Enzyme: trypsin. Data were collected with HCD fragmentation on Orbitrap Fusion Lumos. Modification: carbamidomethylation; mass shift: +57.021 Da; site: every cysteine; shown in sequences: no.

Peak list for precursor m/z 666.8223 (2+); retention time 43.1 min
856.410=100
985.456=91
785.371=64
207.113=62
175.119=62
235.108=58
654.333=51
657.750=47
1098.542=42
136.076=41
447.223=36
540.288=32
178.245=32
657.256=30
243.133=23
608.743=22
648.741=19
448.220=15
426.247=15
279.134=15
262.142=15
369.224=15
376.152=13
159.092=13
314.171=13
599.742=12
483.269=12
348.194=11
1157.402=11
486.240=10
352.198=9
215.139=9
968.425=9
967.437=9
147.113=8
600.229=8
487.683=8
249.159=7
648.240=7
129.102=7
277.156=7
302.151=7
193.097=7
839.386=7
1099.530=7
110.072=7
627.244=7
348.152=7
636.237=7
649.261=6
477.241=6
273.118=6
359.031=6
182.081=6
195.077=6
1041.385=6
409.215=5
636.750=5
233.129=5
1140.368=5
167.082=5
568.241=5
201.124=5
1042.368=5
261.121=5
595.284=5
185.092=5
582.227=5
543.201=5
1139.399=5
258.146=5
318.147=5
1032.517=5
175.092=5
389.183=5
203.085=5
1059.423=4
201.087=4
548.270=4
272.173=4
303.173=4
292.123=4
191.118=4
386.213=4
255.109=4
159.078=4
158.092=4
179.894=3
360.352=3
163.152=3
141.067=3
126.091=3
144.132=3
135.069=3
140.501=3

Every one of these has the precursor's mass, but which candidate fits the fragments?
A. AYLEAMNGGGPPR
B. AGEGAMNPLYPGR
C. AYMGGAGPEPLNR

Chosen: A (AYLEAMNGGGPPR).

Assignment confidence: very strong
Peak labels: immonium Y 136.076, y1-NH3 158.092, internal AM-CO 175.092, y1 175.119, internal EA 201.087, internal AM 203.085, a2 207.113, internal LE-CO 215.139, b2 235.108, internal LE 243.133, internal YL-CO 249.159, y2 272.173, internal YL 277.156, internal LEA 314.171, b3 348.194, y3-NH3 352.198, y3 369.224, y4-NH3 409.215, y4 426.247, b4 477.241, y5 483.269, y6 540.288, b5 548.270, y7 654.333, y8 785.371, y9-NH3 839.386, y9 856.410, y10-H2O 967.437, y10-NH3 968.425, y10 985.456, y11 1098.542